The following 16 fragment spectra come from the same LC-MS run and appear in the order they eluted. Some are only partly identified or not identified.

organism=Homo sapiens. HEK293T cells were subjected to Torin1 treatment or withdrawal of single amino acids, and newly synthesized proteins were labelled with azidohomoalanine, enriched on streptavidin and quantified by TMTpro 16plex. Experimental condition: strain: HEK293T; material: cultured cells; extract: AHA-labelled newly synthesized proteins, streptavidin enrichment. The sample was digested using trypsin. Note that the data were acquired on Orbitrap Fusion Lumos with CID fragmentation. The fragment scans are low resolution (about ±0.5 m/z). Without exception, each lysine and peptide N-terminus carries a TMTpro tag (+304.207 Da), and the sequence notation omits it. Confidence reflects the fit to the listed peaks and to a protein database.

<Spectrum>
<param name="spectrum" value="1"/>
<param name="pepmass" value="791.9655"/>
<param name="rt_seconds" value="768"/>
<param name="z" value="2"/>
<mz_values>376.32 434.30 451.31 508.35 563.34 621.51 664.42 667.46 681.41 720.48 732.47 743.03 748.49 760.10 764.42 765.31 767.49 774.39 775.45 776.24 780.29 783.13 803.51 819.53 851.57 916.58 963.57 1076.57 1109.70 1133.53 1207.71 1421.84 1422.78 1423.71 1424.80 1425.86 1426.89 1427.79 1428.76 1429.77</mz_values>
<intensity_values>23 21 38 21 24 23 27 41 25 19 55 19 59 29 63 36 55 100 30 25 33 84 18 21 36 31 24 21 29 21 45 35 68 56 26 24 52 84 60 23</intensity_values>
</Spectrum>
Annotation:
  451.31 y1 +K
  667.46 y3 +SE
  851.57 y5 +AI
  1207.71 y8 +QLD
  376.32 b1 +A
  732.47 b4 +QLD
  803.51 b5 +A
  916.58 b6 +I
  434.30 y1-NH3
  563.34 y2-NH3
  783.13 precursor-H2O^2+
Leading candidate: AQLDAISEK
P(correct): 99%
Molecular formula: C57[13C]14H121N13[15N]4O22
Share of listed intensity explained: 27%
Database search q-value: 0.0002
Protein match: Nondiscriminating glutamyl-tRNA synthetase EARS2, mitochondrial (EARS2, Q5JPH6)
Location: 433-441

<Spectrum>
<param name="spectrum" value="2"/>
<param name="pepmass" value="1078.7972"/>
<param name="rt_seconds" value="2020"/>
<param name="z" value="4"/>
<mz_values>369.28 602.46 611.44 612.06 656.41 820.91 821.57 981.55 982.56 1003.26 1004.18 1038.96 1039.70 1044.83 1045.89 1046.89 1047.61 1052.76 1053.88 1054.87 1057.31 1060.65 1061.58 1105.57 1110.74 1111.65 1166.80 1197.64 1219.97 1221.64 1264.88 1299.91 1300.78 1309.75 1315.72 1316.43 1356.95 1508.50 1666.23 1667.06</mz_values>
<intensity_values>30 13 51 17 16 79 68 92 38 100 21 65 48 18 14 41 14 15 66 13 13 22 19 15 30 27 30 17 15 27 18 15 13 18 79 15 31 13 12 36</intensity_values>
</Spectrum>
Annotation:
  369.28 y3 +PPR
  656.41 y6 +SEA
  981.55 y9 +PVE
  1110.74 y10 +E
  1197.64 y11 +S
  1221.64 b9
  611.44 b9^2+
  820.91 b13^2+
  1003.26 b17^2+
  1053.88 b18^2+ +T
  1166.80 b20^2+ +PE
  1264.88 b22^2+ +PV
  1356.95 b24^2+ +AL
  1666.23 b30^2+
  982.56 y9 isotope
  1111.65 y10 isotope
Leading candidate: GGPQPQHSQPPPQPPAVTPEPVALSSQTSEPVESEAPPR
P(correct): 90%
Molecular formula: C182[13C]7H296N50[15N]2O63
Share of listed intensity explained: 52%
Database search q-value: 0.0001
Protein match: Large proline-rich protein BAG6 (BAG6, P46379)
Location: 193-231

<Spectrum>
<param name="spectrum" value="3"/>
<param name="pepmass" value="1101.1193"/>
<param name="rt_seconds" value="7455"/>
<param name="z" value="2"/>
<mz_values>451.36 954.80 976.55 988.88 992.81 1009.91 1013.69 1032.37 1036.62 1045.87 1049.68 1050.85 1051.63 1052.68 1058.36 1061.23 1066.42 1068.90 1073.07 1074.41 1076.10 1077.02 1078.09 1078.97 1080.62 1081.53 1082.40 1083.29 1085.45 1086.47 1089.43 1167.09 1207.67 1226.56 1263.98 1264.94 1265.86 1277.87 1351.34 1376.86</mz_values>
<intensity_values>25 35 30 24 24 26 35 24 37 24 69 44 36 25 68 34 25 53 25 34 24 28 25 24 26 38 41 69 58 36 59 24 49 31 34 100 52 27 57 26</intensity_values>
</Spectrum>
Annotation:
  451.36 y1 +K
  976.55 b6
Leading candidate: VATWVDETLSSVASK
P(correct): 60%
Alternative assignments: SMPTSGALDRVASATK isolated at M+1 [15%]

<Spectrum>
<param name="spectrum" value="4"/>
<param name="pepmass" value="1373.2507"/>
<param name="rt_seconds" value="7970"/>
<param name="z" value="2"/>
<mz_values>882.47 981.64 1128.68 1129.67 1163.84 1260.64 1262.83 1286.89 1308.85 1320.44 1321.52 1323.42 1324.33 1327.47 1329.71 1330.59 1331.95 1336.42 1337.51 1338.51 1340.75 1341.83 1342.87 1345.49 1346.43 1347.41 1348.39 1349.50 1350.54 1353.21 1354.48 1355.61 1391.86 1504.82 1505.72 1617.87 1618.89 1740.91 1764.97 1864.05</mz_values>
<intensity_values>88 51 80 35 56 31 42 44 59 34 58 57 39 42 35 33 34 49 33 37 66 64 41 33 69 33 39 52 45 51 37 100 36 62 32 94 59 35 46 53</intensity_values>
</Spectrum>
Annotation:
  882.47 y6
  981.64 y7 +V
  1128.68 y8 +F
  1740.91 y13
  1262.83 b9
  1391.86 b10 +E
  1504.82 b11 +L
  1617.87 b12 +L
  1764.97 b13 +F
  1864.05 b14 +V
  1129.67 y8 isotope
  1505.72 b11 isotope
  1618.89 b12 isotope
Leading candidate: NSAVETVEQELLFVGSETGK
P(correct): 90%
Molecular formula: C108[13C]14H199N25[15N]4O41
Share of listed intensity explained: 36%
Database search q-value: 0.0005
Protein match: Probable ATP-dependent RNA helicase DDX52 (DDX52, Q9Y2R4)
Location: 380-399

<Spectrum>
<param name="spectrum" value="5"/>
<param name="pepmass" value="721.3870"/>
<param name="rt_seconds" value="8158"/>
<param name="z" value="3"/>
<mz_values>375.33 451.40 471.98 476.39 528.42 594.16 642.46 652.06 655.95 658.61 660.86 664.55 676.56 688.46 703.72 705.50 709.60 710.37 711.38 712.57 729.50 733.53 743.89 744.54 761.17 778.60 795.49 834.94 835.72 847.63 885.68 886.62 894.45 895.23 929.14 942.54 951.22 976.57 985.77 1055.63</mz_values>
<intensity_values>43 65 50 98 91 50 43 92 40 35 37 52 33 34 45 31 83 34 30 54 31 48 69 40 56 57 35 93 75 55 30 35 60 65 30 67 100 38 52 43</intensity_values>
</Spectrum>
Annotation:
  375.33 y3 +SIR
  476.39 y4 +T
  676.56 y6 +SI
  733.53 y7 +G
  847.63 y8 +N
  976.57 y9 +E
  795.49 b4
  942.54 b5 +F
  1055.63 b6 +L
  658.61 b8^2+ +ME
  743.89 b10^2+ +NG
  894.45 b13^2+ +SIT
  929.14 b14-H2O^2+
Leading candidate: YIVDFLMENGSITSIR
P(correct): 99%
Molecular formula: C91[13C]7H157N21[15N]2O29S
Share of listed intensity explained: 31%
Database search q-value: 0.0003
Protein match: Translation initiation factor eIF2B subunit gamma (EIF2B3, Q9NR50)
Location: 210-225

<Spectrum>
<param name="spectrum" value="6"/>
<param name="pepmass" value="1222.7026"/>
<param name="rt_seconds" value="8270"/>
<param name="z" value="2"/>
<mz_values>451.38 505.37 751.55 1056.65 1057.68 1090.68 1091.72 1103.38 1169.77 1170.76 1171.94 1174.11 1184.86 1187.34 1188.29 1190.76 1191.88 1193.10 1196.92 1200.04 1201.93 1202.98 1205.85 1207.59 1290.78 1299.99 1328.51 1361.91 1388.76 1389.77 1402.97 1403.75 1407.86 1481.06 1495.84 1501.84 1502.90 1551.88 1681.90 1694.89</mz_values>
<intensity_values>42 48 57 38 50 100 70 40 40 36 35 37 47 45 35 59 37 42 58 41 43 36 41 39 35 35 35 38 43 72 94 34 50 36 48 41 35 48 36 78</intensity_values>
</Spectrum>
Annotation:
  451.38 y1 +K
  1056.65 y6
  1169.77 y7 +I
  751.55 b4
  1388.76 b10
  1551.88 b11 +Y
  1170.76 y7 isotope
Leading candidate: FGIEPNAELIYEVTLK
P(correct): 90%
Molecular formula: C102[13C]14H184N20[15N]4O32
Share of listed intensity explained: 16%
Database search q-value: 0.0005
Protein match: Peptidyl-prolyl cis-trans isomerase FKBP5 (FKBP5, Q13451)
Location: 233-248

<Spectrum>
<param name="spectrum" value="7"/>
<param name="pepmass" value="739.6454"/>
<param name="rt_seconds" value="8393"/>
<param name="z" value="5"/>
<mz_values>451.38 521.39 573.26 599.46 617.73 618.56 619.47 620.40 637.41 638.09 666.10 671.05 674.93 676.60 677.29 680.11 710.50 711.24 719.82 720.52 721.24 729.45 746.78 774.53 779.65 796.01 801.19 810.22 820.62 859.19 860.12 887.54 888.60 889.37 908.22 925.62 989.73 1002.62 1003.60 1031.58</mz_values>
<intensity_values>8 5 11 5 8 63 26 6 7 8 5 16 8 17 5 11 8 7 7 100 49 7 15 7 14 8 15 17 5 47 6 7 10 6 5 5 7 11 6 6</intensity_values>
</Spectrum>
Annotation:
  451.38 y1 +K
  618.56 y6^2+
  674.93 y7^2+ +L
  710.50 y8^2+ +A
  859.19 y11^2+ +PSI
  676.60 y14^3+ +PNV
  746.78 y16^3+ +PL
  779.65 y17^3+ +V
  888.60 y20^3+ +PET
  774.53 b4
  887.54 b5 +I
  1031.58 b7 +SG
  680.11 b10^2+ +PET
  989.73 b16^2+
Leading candidate: NLLEISGPETVPLPNVPSIALPSKPAK
P(correct): 99%
Molecular formula: C151[13C]21H288N34[15N]6O47
Share of listed intensity explained: 39%
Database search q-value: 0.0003
Protein match: Charged multivesicular body protein 4b (CHMP4B, Q9H444)
Location: 179-205

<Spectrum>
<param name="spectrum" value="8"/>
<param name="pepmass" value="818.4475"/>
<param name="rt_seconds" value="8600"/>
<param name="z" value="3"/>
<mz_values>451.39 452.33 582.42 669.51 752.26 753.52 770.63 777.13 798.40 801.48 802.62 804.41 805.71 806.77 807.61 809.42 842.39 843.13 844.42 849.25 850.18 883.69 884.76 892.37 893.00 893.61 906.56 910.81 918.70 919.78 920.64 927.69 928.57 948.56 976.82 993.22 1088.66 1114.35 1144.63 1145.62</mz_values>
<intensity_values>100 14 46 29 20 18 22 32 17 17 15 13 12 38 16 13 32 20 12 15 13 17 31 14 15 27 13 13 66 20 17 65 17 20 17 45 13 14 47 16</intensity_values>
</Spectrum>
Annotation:
  451.39 y1 +K
  582.42 y2 +M
  669.51 y3 +S
  770.63 y4 +T
  883.69 y5 +L
  801.48 b4
  948.56 b5 +F
  1144.63 b7 +PV
  842.39 b12^2+
  893.00 b13^2+ +T
  777.13 b11-H2O^2+
  927.69 b14-H2O^2+
  993.22 b15-H2O^2+
  753.52 y11^2+ or y4-NH3
  452.33 y1 isotope
  1145.62 b7 isotope
Leading candidate: YGEFFPVPESILTSMK
P(correct): 99%
Molecular formula: C103[13C]14H179N19[15N]4O31S
Share of listed intensity explained: 53%
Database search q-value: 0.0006
Protein match: Tryptophan--tRNA ligase, mitochondrial (WARS2, Q9UGM6)
Location: 200-215

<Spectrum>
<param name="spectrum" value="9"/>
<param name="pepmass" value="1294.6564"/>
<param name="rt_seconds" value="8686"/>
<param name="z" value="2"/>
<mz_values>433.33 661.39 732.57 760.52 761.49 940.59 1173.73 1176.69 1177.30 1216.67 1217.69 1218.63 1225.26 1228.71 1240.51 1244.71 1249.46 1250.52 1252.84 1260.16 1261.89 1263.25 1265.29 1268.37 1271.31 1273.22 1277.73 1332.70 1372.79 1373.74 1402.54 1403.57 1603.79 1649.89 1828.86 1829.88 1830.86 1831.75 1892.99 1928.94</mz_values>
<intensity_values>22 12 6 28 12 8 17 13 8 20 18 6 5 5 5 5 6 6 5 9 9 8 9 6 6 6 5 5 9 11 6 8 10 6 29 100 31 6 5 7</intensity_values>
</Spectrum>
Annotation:
  940.59 y8
  1216.67 y10 +YI
  1828.86 y16
  433.33 b1 +Q
  661.39 b3 +PM
  760.52 b4 +V
  1372.79 b10
  732.57 a4
  761.49 b4 isotope
  1217.69 y10 isotope
Leading candidate: QPMVPESLADYITAAYVEMR
P(correct): 90%
Molecular formula: C109[13C]7H183N25[15N]2O35S2
Share of listed intensity explained: 33%
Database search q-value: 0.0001
Protein match: DNA replication licensing factor MCM7 (MCM7, P33993)
Location: 570-589

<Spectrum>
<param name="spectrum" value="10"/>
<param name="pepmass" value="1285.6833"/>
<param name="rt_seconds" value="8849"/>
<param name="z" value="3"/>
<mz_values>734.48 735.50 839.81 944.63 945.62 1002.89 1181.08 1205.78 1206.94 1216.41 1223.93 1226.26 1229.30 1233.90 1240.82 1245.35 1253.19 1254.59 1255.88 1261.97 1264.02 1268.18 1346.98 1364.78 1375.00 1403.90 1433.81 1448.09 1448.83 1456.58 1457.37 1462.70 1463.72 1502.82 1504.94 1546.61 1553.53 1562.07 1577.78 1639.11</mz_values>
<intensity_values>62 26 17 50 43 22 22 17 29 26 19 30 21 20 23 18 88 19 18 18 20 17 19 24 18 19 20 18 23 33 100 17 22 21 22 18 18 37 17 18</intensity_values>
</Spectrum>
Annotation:
  734.48 y4
  944.63 y6 +PL
  1205.78 y8 +NF
  1433.81 y10 +DL
  839.81 y12^2+ +PF
  1462.70 b11
  1002.89 b16^2+
  1456.58 b24^2+
  735.50 y4 isotope
Leading candidate: LETEASTGQQLNSLNLSSPFDLNFPLPGEK
P(correct): 60%

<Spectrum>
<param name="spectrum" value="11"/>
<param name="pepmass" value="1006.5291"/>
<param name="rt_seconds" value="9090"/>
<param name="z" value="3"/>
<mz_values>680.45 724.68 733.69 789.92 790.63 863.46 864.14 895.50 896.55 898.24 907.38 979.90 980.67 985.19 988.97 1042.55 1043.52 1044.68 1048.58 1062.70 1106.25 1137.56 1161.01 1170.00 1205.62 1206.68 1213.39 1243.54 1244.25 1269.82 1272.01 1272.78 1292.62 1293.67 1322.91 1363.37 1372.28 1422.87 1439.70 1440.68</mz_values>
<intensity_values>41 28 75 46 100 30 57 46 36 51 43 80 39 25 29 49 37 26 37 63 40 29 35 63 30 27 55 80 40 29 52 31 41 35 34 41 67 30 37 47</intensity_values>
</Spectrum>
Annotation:
  680.45 y6
  895.50 y8 +SQ
  1042.55 y9 +F
  1205.62 y10 +Y
  1292.62 y11 +S
  1439.70 y12 +F
  733.69 b10^2+
  789.92 b11^2+ +I
  863.46 b12^2+ +F
  907.38 b13^2+ +S
  988.97 b14^2+ +Y
  1170.00 b17^2+ +FSQ
  1243.54 b18^2+ +F
  1272.01 b19^2+ +G
  1043.52 y9 isotope
  1206.68 y10 isotope
  1293.67 y11 isotope
Leading candidate: HLPNLLDETQIFSYFSQFGTVTR
P(correct): 90%
Molecular formula: C133[13C]7H210N32[15N]2O40
Share of listed intensity explained: 43%
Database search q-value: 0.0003
Protein match: MKI67 FHA domain-interacting nucleolar phosphoprotein (NIFK, Q9BYG3)
Location: 51-73

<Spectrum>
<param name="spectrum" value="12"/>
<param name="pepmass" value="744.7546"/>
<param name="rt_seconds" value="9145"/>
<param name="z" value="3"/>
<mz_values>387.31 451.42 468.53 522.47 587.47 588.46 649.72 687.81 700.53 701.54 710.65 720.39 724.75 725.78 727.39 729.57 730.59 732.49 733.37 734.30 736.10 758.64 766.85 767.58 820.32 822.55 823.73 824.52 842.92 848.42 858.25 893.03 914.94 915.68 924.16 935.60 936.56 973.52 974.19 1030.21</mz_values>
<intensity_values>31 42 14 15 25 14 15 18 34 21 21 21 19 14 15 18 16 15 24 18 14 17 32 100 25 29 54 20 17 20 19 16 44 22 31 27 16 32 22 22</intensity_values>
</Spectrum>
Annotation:
  387.31 y3 +VLR
  587.47 y5 +SI
  700.53 y6 +L
  649.72 y11^2+
  822.55 b4
  935.60 b5 +I
  710.65 b9^2+
  766.85 b10^2+ +I
  823.73 b11^2+ +L
  973.52 b14^2+ +SIV
  858.25 b12-H2O^2+
  936.56 b5 isotope
Leading candidate: MAEWIQQNNILSIVLR
P(correct): 90%
Molecular formula: C94[13C]7H167N25[15N]2O27S
Share of listed intensity explained: 34%
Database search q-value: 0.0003
Protein match: Ubiquitin carboxyl-terminal hydrolase 9X (USP9X, Q93008)
Location: 386-401

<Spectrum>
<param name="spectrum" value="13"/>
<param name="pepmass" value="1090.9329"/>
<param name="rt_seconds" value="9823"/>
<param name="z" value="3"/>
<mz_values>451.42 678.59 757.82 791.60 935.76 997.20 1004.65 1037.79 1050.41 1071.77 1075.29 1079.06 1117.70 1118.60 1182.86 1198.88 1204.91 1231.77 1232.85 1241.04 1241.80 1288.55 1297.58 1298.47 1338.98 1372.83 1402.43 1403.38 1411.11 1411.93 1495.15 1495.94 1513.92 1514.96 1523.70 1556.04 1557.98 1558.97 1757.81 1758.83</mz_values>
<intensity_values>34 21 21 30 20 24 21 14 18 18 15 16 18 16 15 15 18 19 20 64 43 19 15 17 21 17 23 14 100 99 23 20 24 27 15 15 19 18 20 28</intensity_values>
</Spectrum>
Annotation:
  451.42 y1 +K
  678.59 y3 +NL
  791.60 y4 +L
  1004.65 y6 +NV
  1117.70 y7 +L
  1513.92 y10 +PWI
  757.82 y10^2+
  935.76 b6
  1050.41 b7 +D
  1523.70 b12
  1757.81 b14 +SF
  1241.04 b20^2+
  1297.58 b21^2+ +L
  1411.11 b23^2+ +NL
  1231.77 b20-H2O^2+
  1514.96 y10 isotope
Leading candidate: STSQNLDSGTDLSFPWILNVLNLK
P(correct): 90%
Molecular formula: C135[13C]14H238N32[15N]4O45
Share of listed intensity explained: 46%
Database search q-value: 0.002
Protein match: Retinoblastoma-associated protein (RB1, P06400)
Location: 501-524

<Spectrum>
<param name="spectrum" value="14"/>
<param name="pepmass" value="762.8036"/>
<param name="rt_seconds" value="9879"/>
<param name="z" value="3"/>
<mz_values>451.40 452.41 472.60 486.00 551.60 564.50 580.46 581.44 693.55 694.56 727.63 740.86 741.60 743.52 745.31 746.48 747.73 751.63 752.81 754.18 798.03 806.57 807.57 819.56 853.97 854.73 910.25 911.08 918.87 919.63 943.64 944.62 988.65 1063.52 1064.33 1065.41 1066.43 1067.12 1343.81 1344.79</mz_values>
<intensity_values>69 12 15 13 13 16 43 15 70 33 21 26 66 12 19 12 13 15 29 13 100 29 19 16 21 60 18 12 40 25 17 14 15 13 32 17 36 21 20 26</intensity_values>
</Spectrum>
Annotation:
  451.40 y1 +K
  580.46 y2 +E
  693.55 y3 +L
  806.57 y4 +L
  943.64 y5 +H
  472.60 y5^2+
  988.65 b6
  551.60 b7^2+ +L
  1343.81 b9 +LE
  740.86 b10^2+ +H
  853.97 b12^2+ +LL
  918.87 b13^2+ +E
  452.41 y1 isotope
  581.44 y2 isotope
  694.56 y3 isotope
  807.57 y4 isotope
Leading candidate: QLLLSELLEHLLEK
P(correct): 90%
Molecular formula: C93[13C]14H182N20[15N]4O29
Share of listed intensity explained: 42%
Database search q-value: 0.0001
Protein match: Caspase-2 (CASP2, P42575)
Location: 50-63

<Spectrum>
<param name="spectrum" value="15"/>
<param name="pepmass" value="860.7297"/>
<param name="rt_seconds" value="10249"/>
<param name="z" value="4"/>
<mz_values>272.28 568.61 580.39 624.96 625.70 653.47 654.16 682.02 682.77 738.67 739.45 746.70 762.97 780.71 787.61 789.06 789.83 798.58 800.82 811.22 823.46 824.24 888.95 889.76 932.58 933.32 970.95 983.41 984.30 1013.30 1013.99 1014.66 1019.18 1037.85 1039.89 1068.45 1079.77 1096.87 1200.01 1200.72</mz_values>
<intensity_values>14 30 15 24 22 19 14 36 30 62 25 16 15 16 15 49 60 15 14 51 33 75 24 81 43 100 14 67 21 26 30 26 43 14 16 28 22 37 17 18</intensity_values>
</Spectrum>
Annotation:
  888.95 y18^2+
  932.58 y19^2+ +S
  983.41 y20^2+ +T
  1039.89 y21^2+ +I
  1068.45 y22^2+ +G
  1096.87 y23^2+ +G
  624.96 b8^2+
  653.47 b9^2+ +G
  682.02 b10^2+ +G
  738.67 b11^2+ +I
  789.06 b12^2+ +T
  1037.85 b17^2+
  272.28 y2 or y5^2+
  1200.72 b21^2+ or y25-H2O^2+
Leading candidate: QEAIFELLGGITSPAEIPAGTILGLTVGDPR
P(correct): 90%
Molecular formula: C149[13C]7H256N36[15N]2O48
Share of listed intensity explained: 35%
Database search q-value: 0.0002
Protein match: Ribonucleases P/MRP protein subunit POP1 (POP1, Q99575)
Location: 483-513

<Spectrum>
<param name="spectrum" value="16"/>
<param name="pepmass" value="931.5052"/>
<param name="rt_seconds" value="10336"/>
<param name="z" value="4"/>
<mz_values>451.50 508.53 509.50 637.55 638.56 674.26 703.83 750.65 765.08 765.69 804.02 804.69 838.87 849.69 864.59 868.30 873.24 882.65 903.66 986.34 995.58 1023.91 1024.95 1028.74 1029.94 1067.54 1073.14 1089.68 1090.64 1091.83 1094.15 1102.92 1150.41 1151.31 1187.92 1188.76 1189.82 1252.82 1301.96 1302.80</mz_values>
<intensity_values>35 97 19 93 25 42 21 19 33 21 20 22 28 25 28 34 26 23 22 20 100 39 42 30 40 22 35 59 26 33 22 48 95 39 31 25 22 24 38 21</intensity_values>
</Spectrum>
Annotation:
  451.50 y1 +K
  508.53 y2 +G
  637.55 y3 +E
  750.65 y4 +L
  864.59 y5 +N
  804.02 y12^2+
  868.30 y13^2+ +Q
  1024.95 y16^2+ +SLL
  903.66 b6
  1102.92 b18^2+
  1187.92 b20^2+ +IG
  1301.96 b22^2+ +EV
  873.24 b14-H2O^2+
  986.34 b16-H2O^2+
  1150.41 b19-H2O^2+
  509.50 y2 isotope
  638.56 y3 isotope
Leading candidate: AIAQSQSVQESLESLLQSIGEVEQNLEGK
P(correct): 90%
Molecular formula: C147[13C]14H270N38[15N]4O57
Share of listed intensity explained: 48%
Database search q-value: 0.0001
Protein match: Microtubule-actin cross-linking factor 1, isoforms 1/2/3/4/5 (MACF1, Q9UPN3)
Location: 4110-4138